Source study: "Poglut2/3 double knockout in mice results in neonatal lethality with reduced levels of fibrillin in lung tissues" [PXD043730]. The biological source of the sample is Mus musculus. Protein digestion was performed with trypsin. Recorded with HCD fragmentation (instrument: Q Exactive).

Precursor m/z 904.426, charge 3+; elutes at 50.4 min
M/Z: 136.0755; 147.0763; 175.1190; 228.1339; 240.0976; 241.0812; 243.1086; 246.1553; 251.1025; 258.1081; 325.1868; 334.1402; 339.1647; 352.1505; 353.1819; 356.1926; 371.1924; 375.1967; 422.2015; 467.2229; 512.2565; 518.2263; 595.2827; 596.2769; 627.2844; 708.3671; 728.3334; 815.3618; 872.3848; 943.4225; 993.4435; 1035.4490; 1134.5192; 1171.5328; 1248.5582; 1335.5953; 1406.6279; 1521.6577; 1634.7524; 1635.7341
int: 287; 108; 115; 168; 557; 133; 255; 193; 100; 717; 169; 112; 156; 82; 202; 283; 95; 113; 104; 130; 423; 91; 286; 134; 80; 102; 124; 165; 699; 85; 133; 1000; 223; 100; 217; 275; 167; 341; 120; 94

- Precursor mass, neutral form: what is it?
  2710.256 Da [(m/z − 1.00728) × 3].

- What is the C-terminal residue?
  Arginine, written R.

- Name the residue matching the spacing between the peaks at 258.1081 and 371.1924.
  That is a gap of 113.0843, so it matches leucine or isoleucine (L/I) (residue mass 113.0841).

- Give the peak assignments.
  immonium Y at 136.0755, y(1) at 175.1190, IN internal at 228.1339, b(2)-H2O at 240.0976, b(2)-NH3 at 241.0812, NQ internal at 243.1086, y(2) at 246.1553, SY internal at 251.1025, b(2) at 258.1081, TSY-H2O internal at 334.1402, TSY internal at 352.1505, b(3)-H2O at 353.1819, QIN internal at 356.1926, b(3) at 371.1924, y(3) at 375.1967, b(4)-H2O at 467.2229, y(4) at 512.2565, y(9)(2+) at 518.2263, b(5)-H2O at 595.2827, y(5) at 627.2844, b(6)-H2O at 708.3671, y(6) at 728.3334, y(7) at 815.3618, y(8) at 872.3848, y(18)(2+) at 993.4435, y(9) at 1035.4490, y(10) at 1134.5192, y(11) at 1248.5582, y(12) at 1335.5953, y(13) at 1406.6279, y(14) at 1521.6577, y(15) at 1634.7524

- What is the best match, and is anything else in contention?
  {"EQINQLTSYIDASNVYGSTDHEAR": "secure"}